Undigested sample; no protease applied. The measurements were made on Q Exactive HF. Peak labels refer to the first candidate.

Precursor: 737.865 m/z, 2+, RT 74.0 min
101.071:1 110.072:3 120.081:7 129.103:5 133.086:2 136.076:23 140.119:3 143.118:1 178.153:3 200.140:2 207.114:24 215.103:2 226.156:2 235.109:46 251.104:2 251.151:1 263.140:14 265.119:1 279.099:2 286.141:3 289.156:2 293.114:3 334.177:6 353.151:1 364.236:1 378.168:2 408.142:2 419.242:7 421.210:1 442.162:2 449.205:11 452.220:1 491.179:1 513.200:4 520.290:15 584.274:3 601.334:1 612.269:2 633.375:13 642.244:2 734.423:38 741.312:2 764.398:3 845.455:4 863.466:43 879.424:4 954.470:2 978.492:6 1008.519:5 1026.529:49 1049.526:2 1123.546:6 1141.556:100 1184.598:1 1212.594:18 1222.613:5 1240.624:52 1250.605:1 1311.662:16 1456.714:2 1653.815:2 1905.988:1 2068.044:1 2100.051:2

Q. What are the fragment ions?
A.
* 263.140 = y2 +PF
* 419.242 = y3 +R
* 520.290 = y4 +T
* 633.375 = y5 +L
* 734.423 = y6 +T
* 863.466 = y7 +E
* 1026.529 = y8 +Y
* 1141.556 = y9 +D
* 1240.624 = y10 +V
* 1311.662 = y11 +A
* 235.109 = b2 +YA
* 334.177 = b3 +V
* 449.205 = b4 +D
* 612.269 = b5 +Y
* 741.312 = b6 +E
* 1212.594 = b10
* 845.455 = y7-H2O
* 1008.519 = y8-H2O
* 1123.546 = y9-H2O
* 1222.613 = y10-H2O
* 207.114 = a2
* 421.210 = a4
* 584.274 = a5
* 1184.598 = a10
* 215.103 = internal VD
* 251.104 = internal DY-CO
* 265.119 = internal YE-CO
* 279.099 = internal DY
* 286.141 = internal AVD
* 293.114 = internal YE
* 378.168 = internal VDY
* 408.142 = internal DYE
* 120.081 = imm F
* 136.076 = imm Y

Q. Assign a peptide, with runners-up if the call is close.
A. {"YAVDYETLTRPF": 0.99}

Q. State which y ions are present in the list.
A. y2, y3, y4, y5, y6, y7, y8, y9, y10 and y11.

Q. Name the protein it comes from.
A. Small ribosomal subunit protein mS34 (MRPS34, P82930), residues 34 to 45.

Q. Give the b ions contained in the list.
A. b2, b3, b4, b5, b6 and b10.